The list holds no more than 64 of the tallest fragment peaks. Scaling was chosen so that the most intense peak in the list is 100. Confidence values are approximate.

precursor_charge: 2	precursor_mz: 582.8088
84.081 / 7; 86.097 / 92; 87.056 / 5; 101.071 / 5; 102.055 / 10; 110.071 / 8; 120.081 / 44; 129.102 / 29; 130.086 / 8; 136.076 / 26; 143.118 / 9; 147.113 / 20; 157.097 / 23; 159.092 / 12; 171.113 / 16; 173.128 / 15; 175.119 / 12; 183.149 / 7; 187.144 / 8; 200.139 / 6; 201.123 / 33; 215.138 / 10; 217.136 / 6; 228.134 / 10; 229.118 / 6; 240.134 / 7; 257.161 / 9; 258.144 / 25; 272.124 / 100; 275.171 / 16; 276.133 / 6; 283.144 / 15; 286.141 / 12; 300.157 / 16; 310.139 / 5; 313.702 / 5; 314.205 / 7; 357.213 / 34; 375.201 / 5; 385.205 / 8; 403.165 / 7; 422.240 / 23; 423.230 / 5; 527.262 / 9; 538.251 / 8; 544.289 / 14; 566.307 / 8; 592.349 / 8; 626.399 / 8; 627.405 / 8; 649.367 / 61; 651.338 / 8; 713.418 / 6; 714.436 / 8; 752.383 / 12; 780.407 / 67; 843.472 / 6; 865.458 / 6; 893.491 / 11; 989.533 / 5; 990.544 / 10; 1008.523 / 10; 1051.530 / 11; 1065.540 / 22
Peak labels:
* 147.113 = y(1)
* 275.171 = y(2)
* 422.240 = y(3)
* 592.349 = y(5)
* 649.367 = y(6)
* 780.407 = y(7)
* 893.491 = y(8)
* 1008.523 = y(9)
* 1065.540 = y(10)
* 157.097 = b(2)
* 272.124 = b(3)
* 385.205 = b(4)
* 130.086 = y(1)-NH3
* 257.161 = y(2)-H2O
* 258.144 = y(2)-NH3
* 129.102 = a(2)
* 357.213 = a(4)
* 143.118 = int GL-CO
* 171.113 = int GL
* 201.123 = int DI-CO
* 228.134 = int GGL
* 229.118 = int DI
* 276.133 = int FQ
* 286.141 = int GDI
* 375.201 = int GGLF
* 84.081 = imm K-NH3
* 86.097 = imm L/I
* 101.071 = imm Q
* 120.081 = imm F
Sequence: VGDIMGGLFQK
Reliability: almost certain
Other candidates: nothing close
PTMs: none
Theoretical neutral mass: 1163.6009 Da
Mass error: +1.9 ppm
Explained intensity: 69%
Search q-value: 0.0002
Species: Psylliodes chrysocephalus
Neutral mass: 1163.603 Da

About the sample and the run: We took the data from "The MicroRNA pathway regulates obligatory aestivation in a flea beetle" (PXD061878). The origin of the sample is Psylliodes chrysocephalus. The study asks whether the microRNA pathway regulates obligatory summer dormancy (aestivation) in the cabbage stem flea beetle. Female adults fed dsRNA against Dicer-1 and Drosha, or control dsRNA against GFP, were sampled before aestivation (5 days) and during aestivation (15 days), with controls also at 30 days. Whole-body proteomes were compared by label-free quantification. Experimental condition: material: whole body, adult females (pool of 4). Enzyme: trypsin. Instrument and fragmentation method: Q Exactive, HCD.